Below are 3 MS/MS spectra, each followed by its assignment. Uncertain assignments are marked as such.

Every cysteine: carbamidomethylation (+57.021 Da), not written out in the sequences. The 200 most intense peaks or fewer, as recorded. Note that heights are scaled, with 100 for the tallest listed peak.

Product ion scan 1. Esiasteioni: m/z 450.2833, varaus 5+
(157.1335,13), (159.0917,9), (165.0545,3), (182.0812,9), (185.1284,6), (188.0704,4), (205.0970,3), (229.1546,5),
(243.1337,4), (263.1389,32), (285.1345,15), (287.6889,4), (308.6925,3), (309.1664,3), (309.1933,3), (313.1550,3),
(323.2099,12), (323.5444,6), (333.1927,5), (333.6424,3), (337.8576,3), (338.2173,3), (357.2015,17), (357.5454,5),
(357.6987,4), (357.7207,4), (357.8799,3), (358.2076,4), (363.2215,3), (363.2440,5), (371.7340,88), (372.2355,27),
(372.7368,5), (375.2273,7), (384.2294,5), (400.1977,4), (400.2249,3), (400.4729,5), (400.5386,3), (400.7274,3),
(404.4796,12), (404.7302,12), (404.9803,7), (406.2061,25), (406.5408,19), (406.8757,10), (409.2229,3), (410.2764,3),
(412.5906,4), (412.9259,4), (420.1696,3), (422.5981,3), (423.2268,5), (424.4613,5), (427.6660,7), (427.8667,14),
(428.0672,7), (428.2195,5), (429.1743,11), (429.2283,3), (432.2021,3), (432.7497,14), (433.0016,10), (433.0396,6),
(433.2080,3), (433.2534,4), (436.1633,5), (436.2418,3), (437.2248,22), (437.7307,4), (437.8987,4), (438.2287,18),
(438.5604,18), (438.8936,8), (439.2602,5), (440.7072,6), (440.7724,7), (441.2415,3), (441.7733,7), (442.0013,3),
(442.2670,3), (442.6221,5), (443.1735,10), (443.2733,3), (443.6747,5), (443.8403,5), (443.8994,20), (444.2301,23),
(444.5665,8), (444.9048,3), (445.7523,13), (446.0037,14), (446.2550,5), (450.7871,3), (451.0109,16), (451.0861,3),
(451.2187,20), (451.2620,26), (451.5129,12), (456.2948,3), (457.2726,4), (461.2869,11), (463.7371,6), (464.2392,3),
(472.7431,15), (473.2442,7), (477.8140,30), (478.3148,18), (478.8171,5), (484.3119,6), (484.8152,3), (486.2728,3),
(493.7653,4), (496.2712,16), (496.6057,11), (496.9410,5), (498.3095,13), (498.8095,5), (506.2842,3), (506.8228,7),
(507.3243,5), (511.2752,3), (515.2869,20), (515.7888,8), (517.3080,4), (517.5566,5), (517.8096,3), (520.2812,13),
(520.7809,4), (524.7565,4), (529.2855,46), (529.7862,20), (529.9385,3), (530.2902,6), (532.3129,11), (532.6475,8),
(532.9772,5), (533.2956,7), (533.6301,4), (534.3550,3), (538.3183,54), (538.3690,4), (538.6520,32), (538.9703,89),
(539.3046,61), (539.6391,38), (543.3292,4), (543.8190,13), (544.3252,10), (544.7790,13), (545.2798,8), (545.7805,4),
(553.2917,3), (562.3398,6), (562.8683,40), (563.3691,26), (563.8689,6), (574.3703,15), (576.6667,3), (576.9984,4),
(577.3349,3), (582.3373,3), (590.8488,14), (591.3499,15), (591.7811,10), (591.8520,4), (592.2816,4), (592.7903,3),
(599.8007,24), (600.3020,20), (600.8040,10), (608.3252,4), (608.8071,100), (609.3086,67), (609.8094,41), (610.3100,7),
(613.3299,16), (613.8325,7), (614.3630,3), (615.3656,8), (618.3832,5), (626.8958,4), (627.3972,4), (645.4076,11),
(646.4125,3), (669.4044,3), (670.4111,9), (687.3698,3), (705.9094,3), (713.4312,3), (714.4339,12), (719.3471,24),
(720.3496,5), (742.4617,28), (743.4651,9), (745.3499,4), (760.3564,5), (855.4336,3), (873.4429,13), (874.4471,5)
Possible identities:
* RKVLRDNIQGITKPAIRRL - more likely than not
Observed mass: 2246.380 Da
Matched peaks: 363.2440: y6++, 375.2273: b9+++, 477.8140: y8++, 478.3148: y8++ isotope, 478.8171: y8++ 2nd isotope, 498.3095: b8++, 498.8095: b8++ isotope, 532.3129: y14+++, 532.6475: y14+++ isotope, 532.9772: y14+++ 2nd isotope, 534.3550: y9++, 562.3398: b9++, 562.8683: y10++, 563.3691: y10++ isotope, 563.8689: y10++ 2nd isotope, 582.3373: b10-NH3++, 590.8488: b10++, 591.3499: b10++ isotope, 591.8520: b10++ 2nd isotope, 618.3832: y11-NH3++, 626.8958: y11++, 627.3972: y11++ isotope

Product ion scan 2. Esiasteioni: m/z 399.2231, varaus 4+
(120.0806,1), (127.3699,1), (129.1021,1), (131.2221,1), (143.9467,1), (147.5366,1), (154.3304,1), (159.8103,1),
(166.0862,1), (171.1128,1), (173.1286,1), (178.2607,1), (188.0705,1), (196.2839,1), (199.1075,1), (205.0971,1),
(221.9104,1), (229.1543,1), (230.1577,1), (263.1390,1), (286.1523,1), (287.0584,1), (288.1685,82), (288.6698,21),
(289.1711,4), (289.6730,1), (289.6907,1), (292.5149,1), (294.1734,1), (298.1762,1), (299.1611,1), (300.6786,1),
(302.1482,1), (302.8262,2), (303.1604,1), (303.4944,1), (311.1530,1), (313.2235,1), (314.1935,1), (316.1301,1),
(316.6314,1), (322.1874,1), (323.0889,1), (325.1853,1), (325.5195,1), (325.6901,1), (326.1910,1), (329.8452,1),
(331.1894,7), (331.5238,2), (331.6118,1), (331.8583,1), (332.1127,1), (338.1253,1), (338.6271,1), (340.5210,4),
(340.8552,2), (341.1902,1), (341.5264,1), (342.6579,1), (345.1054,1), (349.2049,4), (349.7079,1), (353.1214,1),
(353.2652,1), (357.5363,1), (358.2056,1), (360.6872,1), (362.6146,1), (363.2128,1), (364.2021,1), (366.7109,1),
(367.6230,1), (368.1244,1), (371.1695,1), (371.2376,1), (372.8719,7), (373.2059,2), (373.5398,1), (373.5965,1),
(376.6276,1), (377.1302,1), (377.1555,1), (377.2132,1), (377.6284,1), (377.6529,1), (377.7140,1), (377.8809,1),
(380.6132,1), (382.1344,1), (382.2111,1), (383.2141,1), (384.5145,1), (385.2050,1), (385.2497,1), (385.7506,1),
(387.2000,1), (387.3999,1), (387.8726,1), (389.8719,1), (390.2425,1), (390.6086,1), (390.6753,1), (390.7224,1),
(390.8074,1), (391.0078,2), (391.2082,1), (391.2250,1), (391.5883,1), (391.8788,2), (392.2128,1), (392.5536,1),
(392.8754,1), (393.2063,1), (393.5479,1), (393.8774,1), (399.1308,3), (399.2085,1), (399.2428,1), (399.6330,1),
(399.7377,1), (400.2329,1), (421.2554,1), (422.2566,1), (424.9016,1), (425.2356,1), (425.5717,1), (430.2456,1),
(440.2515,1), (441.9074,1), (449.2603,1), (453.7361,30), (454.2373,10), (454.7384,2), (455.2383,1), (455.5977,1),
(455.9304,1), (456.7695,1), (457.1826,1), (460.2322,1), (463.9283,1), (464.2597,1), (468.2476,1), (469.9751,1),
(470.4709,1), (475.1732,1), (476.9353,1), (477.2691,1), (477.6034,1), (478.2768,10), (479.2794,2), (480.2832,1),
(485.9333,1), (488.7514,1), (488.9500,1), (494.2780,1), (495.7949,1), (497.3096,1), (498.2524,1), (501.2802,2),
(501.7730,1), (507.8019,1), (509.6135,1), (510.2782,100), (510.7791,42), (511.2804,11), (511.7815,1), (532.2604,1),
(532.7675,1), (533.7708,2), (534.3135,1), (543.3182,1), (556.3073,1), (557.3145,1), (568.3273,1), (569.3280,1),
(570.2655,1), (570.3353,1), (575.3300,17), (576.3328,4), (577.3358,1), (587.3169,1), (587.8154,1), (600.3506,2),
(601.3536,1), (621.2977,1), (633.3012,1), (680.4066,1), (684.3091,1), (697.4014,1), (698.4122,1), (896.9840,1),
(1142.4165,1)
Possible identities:
* GRRGHAVGDIPGVRF - highly likely
Error: -0.9 ppm
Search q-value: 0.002
Protein: Uncharacterized protein (CHLRE_12g504200v5, A8IJQ4)
Observed mass: 1592.863 Da
Matched peaks: 120.0806: imm F, 166.0862: y1+, 171.1128: internal AV, 288.1685: y5++, 288.6698: y5++ isotope, 289.1711: y5++ 2nd isotope, 289.6730: y5++ 3rd isotope, 302.8262: b9+++, 303.1604: b9+++ isotope, 303.4944: b9+++ 2nd isotope, 322.1874: y2+, 340.5210: b10+++, 340.8552: b10+++ isotope, 341.1902: b10+++ 2nd isotope, 341.5264: b10+++ 3rd isotope, 372.8719: b11+++, 373.2059: b11+++ isotope, 373.5398: b11+++ 2nd isotope, 385.2050: internal VGDI, 391.8788: b12+++, 392.2128: b12+++ isotope, 421.2554: y3+, 422.2566: y3+ isotope, 424.9016: b13+++, 425.2356: b13+++ isotope, 425.5717: b13+++ 2nd isotope, 453.7361: b9++, 454.2373: b9++ isotope, 454.7384: b9++ 2nd isotope, 455.2383: b9++ 3rd isotope, 476.9353: b14+++, 477.2691: b14+++ isotope, 477.6034: b14+++ 2nd isotope, 478.2768: y4+, 479.2794: y4+ isotope, 480.2832: y4+ 2nd isotope, 510.2782: b10++, 510.7791: b10++ isotope, 511.2804: b10++ 2nd isotope, 511.7815: b10++ 3rd isotope, 575.3300: y5+, 576.3328: y5+ isotope, 577.3358: y5+ 2nd isotope, 587.3169: b12++, 587.8154: b12++ isotope

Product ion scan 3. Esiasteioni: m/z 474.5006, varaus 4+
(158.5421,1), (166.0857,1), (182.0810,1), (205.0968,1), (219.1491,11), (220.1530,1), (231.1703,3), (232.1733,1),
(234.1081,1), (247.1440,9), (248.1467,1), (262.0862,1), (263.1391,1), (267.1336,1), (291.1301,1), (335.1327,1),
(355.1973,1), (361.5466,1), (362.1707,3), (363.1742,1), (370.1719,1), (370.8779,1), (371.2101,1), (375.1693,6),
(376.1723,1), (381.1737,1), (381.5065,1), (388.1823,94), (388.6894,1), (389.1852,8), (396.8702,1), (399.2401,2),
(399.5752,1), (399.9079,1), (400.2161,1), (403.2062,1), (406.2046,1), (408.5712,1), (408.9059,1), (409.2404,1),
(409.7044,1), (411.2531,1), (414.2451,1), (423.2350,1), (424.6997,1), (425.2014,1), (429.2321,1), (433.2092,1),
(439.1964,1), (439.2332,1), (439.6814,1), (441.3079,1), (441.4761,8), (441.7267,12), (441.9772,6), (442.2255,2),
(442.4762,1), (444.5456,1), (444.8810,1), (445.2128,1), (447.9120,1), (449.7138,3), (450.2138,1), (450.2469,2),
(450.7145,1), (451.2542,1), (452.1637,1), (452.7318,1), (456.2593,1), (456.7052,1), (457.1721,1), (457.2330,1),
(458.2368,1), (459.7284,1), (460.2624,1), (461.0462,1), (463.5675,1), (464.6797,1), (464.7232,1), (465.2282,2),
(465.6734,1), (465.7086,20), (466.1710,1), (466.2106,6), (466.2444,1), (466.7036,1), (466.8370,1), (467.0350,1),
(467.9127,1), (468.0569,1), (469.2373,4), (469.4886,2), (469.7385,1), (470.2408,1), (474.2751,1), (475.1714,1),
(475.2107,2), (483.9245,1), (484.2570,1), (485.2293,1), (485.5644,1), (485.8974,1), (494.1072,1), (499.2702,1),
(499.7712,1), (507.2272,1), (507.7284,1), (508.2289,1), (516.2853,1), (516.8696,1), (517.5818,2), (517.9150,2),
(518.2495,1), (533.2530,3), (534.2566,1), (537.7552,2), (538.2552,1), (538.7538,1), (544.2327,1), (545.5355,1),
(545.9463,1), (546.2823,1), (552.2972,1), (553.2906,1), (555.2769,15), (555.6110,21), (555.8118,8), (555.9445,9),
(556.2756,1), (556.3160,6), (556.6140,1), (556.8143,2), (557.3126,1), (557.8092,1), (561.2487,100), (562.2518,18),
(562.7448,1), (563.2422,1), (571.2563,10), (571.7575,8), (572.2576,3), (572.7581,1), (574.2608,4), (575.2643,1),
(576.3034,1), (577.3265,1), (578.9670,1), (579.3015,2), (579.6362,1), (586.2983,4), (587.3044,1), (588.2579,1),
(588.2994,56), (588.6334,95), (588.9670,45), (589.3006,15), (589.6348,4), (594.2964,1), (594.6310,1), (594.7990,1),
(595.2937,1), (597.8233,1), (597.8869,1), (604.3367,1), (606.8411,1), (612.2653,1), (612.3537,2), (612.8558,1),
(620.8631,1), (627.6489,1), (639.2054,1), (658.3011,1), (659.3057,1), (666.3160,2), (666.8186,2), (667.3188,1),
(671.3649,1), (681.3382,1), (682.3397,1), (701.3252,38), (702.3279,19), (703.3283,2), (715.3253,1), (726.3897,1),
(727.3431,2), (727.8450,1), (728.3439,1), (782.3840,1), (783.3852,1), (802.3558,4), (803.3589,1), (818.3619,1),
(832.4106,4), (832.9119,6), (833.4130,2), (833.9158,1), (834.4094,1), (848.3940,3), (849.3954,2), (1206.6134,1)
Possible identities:
* HRDLCRVCENIPIVL via the M+1 peak - more likely than not
Observed mass: 1893.973 Da (M+1 peak)
Matched peaks: 231.1703: y2+, 232.1733: y2+ isotope, 441.3079: y4+, 485.2293: b11+++, 485.5644: b11+++ isotope, 485.8974: b11+++ 2nd isotope, 517.5818: b12+++, 517.9150: b12+++ isotope, 518.2495: b12+++ 2nd isotope, 555.2769: b13+++, 555.6110: b13+++ isotope, 555.9445: b13+++ 2nd isotope, 556.2756: b13+++ 3rd isotope, 588.2994: b14+++, 588.6334: b14+++ isotope, 588.9670: b14+++ 2nd isotope, 589.3006: b14+++ 3rd isotope, 606.8411: y10++, 727.3431: b11++, 727.8450: b11++ isotope, 728.3439: b11++ 2nd isotope, 832.4106: b13++, 832.9119: b13++ isotope, 833.4130: b13++ 2nd isotope, 833.9158: b13++ 3rd isotope

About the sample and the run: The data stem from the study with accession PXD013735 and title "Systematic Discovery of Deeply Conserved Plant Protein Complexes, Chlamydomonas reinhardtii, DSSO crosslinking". Material from Chlamydomonas reinhardtii was analysed. Co-fractionation and crosslinking mass spectrometry to discover conserved protein complexes in Chlamydomonas reinhardtii. A native cell extract was separated by size exclusion chromatography. Each fraction was crosslinked with DSSO and digested with trypsin or chymotrypsin, and each digest was run twice. Native lysate fractionated on BioSep SEC-s-4000; fractions crosslinked with 0.5 mM DSSO for 1 h, ultrafiltered, reduced/alkylated, digested with trypsin or chymotrypsin, C18 desalted; Orbitrap Fusion Lumos, 135 min data-dependent MS2 (CID) and MS3 (HCD) crosslink method. Enzymatic digestion was performed using chymotrypsin. Instrument: Orbitrap Fusion Lumos, CID.